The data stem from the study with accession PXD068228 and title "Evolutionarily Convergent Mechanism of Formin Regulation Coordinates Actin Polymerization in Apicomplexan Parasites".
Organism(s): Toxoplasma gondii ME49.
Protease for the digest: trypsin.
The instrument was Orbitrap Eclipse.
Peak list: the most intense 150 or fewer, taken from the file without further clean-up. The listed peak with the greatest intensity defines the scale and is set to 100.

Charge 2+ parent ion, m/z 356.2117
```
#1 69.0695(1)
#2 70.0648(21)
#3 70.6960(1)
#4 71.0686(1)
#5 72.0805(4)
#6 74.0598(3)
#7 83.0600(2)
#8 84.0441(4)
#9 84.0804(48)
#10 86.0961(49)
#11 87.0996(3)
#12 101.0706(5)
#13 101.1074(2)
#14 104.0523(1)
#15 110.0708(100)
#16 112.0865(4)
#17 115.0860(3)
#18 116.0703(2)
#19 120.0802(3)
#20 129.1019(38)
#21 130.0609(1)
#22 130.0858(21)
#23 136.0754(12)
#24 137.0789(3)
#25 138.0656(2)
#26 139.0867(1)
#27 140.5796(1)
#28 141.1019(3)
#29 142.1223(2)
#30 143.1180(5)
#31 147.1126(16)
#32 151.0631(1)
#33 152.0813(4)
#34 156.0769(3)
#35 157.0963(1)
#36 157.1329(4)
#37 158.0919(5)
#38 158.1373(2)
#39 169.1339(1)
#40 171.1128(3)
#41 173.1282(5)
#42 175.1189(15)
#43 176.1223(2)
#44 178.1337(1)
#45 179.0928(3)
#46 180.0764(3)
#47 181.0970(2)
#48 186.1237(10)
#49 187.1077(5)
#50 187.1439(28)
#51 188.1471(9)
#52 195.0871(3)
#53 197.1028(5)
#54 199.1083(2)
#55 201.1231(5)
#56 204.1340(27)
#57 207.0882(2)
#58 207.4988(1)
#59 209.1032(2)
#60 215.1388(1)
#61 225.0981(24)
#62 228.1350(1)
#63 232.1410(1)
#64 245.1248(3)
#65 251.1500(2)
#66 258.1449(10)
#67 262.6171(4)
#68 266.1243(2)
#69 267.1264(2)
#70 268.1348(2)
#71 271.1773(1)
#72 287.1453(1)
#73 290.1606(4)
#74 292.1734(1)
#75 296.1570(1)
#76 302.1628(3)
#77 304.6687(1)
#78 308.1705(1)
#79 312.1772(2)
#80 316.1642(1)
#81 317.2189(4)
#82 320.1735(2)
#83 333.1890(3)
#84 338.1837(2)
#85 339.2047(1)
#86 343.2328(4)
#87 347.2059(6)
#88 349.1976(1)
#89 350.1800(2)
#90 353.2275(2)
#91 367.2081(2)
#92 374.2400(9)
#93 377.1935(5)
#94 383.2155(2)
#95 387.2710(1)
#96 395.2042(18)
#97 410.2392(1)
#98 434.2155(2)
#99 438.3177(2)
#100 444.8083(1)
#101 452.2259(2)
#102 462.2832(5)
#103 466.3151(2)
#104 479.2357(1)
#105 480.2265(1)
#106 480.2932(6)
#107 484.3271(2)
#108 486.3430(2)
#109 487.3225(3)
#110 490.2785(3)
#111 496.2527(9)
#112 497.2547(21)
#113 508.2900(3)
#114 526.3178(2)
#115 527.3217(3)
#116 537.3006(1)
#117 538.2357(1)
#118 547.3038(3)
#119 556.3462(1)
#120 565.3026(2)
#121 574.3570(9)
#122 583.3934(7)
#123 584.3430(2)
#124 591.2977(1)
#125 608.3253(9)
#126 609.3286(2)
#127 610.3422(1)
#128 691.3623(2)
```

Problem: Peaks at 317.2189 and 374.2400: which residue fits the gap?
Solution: Gap: 57.0211 | Match: glycine (G) | Residue mass: 57.0215

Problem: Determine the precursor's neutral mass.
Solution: 710.409 Da [(m/z − 1.00728) × 2].

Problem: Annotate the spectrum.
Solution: imm(K-NH3) = 84.0804, imm(L/I) = 86.0961, imm(L/I) 13C = 87.0996, imm(K) = 101.1074, imm(H) = 110.0708, y1-H2O = 129.1019, y1-NH3 = 130.0858, int(IG-CO) = 143.1180, y1 = 147.1126, int(IG) = 171.1128, int(SI-CO) = 173.1282, y2-H2O = 186.1237, y2-NH3 = 187.1077, a2 = 197.1028, int(SI) = 201.1231, y2 = 204.1340, b2-H2O = 207.0882, b2 = 225.0981, int(GIG) = 228.1350, int(SIG) = 258.1449, y3 = 317.2189, b3-H2O = 320.1735, b3 = 338.1837, precursor-H2O 2+ = 347.2059, a4 = 367.2081, y4 = 374.2400, b4-H2O = 377.1935, b4 = 395.2042, a5 = 480.2932, y5 = 487.3225, b5-H2O = 490.2785, b5 = 508.2900, b6-H2O = 547.3038, y6-H2O = 556.3462, y6 = 574.3570

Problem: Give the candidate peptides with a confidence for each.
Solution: {"HSIGIGK": "99%"}

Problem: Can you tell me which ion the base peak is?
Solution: m/z 110.0708, ion imm(H), the immonium ion of histidine.

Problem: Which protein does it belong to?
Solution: Uncharacterized protein (TGME49_225690, S8G5U5), residues 841 to 847.